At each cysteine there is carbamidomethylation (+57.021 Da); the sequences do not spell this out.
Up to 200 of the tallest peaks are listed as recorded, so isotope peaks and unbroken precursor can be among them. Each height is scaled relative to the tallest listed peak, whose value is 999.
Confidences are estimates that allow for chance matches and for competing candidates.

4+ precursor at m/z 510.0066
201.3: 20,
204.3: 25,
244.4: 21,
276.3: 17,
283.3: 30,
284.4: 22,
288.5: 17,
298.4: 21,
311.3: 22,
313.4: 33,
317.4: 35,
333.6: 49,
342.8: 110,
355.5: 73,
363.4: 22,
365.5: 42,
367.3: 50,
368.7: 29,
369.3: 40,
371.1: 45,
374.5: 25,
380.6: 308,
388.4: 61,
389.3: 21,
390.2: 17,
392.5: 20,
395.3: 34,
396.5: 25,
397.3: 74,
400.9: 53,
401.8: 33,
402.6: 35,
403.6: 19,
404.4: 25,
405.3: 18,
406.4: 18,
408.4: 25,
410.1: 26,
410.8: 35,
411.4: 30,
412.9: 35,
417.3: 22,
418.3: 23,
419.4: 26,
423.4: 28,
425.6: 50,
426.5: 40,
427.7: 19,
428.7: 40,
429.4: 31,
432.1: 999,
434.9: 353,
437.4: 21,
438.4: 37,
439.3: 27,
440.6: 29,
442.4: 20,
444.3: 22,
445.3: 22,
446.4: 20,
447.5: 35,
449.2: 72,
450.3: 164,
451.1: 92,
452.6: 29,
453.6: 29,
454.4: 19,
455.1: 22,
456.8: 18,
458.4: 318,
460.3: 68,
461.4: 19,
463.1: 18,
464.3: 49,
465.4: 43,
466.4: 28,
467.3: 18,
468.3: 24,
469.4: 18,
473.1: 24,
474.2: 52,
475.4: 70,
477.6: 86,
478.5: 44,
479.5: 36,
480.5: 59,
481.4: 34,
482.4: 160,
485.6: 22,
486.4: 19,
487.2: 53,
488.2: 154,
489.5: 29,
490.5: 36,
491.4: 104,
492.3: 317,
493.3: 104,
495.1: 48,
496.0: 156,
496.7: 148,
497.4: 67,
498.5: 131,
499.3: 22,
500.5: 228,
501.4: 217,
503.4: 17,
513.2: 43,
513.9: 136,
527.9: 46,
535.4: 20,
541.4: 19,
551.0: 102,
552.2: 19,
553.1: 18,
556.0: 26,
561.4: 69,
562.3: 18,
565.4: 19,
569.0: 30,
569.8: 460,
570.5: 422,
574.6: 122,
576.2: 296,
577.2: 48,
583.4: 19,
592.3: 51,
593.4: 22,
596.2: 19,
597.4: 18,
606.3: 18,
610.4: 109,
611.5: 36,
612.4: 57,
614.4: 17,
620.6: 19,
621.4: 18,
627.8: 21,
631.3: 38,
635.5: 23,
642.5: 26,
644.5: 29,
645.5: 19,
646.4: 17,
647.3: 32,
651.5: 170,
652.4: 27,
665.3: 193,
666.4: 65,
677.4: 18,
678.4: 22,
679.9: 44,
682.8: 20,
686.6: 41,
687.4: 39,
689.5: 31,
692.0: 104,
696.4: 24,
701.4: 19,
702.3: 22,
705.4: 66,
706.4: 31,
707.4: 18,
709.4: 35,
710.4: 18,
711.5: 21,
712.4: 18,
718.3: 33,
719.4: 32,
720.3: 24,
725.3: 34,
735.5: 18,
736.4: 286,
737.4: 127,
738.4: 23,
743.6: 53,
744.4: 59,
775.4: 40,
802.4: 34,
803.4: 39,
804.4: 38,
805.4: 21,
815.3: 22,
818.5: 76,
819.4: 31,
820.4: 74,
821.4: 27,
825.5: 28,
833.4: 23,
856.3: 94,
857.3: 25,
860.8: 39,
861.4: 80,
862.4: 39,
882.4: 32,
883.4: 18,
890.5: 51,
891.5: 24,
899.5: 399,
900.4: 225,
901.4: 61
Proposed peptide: KDHSEVSNQLYANYAIGK, probability 99%
Mods: none; Formula: C89H137N25O30; Theoretical neutral mass: 2035.9963 Da; Mass error: +0.5 ppm; Intensity explained: 26%; Bonds covered: 5 of 17; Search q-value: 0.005; Protein: Vacuolar proton pump subunit B (CHLRE_02g076350v5, A8IA45); Position in protein: 407-424; Neutral mass: 2035.997 Da; Residues whose order the peaks leave open: K1-Q9, N13-A15, I16-K18
Explained peaks:
  665.3 y6
  736.4 y7
  899.5 y8
  342.8 b9 3+
  569.8 b10 2+
  380.6 b10 3+
  651.5 b11 2+
  434.9 b11 3+
  458.4 b12 3+
  574.6 b15 3+
  450.3 y8 2+ or b4-H2O
  666.4 y6 isotope
  737.4 y7 isotope
  900.4 y8 isotope

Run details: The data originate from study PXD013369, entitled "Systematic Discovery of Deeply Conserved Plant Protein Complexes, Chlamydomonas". Species sampled: Chlamydomonas reinhardtii. Conditions of this sample: run type: fraction series; material: whole cells; fraction: 50. The digestion used trypsin. The fragmentation method was CID. Fragment tolerance: 0.5 m/z.